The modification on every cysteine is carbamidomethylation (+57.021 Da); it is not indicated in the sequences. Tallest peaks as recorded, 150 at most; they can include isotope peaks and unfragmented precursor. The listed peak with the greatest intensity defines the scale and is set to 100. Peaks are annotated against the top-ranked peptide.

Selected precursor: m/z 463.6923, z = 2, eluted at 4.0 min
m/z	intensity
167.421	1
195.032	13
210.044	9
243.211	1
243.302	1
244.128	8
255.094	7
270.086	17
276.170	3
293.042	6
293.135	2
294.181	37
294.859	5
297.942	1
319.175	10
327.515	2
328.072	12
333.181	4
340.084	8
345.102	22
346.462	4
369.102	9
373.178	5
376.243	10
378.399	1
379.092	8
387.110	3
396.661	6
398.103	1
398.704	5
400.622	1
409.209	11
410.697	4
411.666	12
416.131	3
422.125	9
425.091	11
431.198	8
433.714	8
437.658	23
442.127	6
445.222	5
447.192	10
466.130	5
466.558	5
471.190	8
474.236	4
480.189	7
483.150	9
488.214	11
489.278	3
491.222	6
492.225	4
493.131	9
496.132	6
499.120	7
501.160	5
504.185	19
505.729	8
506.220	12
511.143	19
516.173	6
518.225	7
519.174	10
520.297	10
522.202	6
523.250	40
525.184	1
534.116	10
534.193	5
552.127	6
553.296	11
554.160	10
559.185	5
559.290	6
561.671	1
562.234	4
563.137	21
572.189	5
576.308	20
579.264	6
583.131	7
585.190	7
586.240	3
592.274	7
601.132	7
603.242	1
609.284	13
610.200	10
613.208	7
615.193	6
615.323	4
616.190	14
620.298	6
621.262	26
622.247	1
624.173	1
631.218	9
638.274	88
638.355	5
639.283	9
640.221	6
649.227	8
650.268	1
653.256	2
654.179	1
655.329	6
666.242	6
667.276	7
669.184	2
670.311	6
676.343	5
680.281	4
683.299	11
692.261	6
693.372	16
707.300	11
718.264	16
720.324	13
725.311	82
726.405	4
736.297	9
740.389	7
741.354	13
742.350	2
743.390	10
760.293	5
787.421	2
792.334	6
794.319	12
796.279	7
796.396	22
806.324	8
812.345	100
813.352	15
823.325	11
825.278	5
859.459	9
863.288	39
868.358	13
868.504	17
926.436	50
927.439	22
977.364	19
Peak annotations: 294.18 [y2 +FK]; 409.21 [y3 +D]; 523.25 [y4 +N]; 638.27 [y5 +D]; 725.31 [y6 +S]; 812.35 [y7 +S]; 276.17 [y2-H2O]; 506.22 [y4-NH3]; 707.30 [y6-H2O]; 387.11 [b4-NH3]; 501.16 [b5-NH3]; 615.19 [b6-H2O]; 616.19 [b6-NH3]; 345.10 [internal DND]; 639.28 [y5 13C]; 813.35 [y7 13C]
Best match: NSSDNDFK (confidence 90%)
Monoisotopic mass: 925.3777 Da | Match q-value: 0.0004

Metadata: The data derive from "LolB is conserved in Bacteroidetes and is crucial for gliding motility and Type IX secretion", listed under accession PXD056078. organism=Flavobacterium johnsoniae. The sample was digested using trypsin. Tandem mass spectra were obtained on timsTOF Pro.